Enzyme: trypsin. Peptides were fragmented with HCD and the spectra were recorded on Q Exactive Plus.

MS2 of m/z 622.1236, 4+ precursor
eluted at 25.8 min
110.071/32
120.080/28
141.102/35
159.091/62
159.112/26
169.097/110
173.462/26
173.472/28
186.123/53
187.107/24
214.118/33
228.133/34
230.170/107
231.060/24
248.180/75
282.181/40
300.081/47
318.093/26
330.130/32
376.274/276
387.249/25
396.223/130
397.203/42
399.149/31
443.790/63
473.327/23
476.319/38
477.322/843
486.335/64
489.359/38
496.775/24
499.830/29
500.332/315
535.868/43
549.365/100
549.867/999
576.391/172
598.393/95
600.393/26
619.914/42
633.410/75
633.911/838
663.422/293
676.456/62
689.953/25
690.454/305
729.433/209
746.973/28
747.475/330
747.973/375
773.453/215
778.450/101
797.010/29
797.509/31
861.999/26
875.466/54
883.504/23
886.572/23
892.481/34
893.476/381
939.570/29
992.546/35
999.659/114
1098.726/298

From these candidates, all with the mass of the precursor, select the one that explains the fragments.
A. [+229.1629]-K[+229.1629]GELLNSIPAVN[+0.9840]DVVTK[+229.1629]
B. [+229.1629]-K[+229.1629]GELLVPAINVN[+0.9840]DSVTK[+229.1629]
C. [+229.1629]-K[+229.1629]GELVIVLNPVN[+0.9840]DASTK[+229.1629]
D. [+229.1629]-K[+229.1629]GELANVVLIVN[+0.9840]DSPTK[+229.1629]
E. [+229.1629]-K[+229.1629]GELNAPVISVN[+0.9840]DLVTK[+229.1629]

Candidate B, [+229.1629]-K[+229.1629]GELLVPAINVN[+0.9840]DSVTK[+229.1629].

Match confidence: 0.99
Peaks accounted for:
ion	m/z
int. PA-CO	141.102
int. SV-CO	159.112
int. PA	169.097
int. NV-CO	186.123
int. SV	187.107
int. NV	214.118
int. IN	228.133
whole tag	230.170
int. N[+0.9840]D	231.060
int. PAI	282.181
int. N[+0.9840]DS-H2O	300.081
int. N[+0.9840]DS	318.093
int. VN[+0.9840]D	330.130
y1	376.274
b3++	387.249
int. PAIN	396.223
b4++	443.790
y2	477.322
y7++	496.775
b5++	500.332
b6++	549.867
y3	576.391
b7++	598.393
b8++	633.911
y4	663.422
b9++	690.454
b10++	747.475
b10++ M+1	747.973
y5	778.450
b11++	797.010
b11++ M+1	797.509
y6-H2O	875.466
b4	886.572
y6	893.476
y7	992.546
b5	999.659
b6	1098.726